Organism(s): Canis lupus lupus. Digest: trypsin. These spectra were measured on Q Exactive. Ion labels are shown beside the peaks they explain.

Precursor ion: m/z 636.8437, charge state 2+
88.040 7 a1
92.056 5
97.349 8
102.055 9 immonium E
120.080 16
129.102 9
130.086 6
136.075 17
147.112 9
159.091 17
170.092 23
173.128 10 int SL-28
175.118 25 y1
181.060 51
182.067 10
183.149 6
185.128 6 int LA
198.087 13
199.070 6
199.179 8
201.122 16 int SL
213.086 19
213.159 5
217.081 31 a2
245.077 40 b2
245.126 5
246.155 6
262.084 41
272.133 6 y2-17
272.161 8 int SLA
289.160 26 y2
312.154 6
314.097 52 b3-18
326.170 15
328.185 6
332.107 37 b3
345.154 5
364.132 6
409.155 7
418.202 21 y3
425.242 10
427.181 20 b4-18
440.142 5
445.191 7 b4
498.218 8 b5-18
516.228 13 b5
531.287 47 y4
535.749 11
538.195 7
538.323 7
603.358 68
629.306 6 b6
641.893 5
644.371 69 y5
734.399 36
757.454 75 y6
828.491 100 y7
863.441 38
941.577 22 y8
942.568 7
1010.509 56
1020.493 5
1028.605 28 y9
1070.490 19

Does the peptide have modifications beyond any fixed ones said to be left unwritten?
No reportable modification.

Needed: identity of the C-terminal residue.
Arginine (R)

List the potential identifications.
1. DESLALLIENR (99%)
Another precursor seems to contribute: NM[Oxidation]FEMPFLAR, 2+, precursor 636.30. Ions: 246.16 y2; 262.08 b2; 409.16 b3; 538.20 b4; 603.36 y5; 734.40 y6; 863.44 y7; 1010.51 y8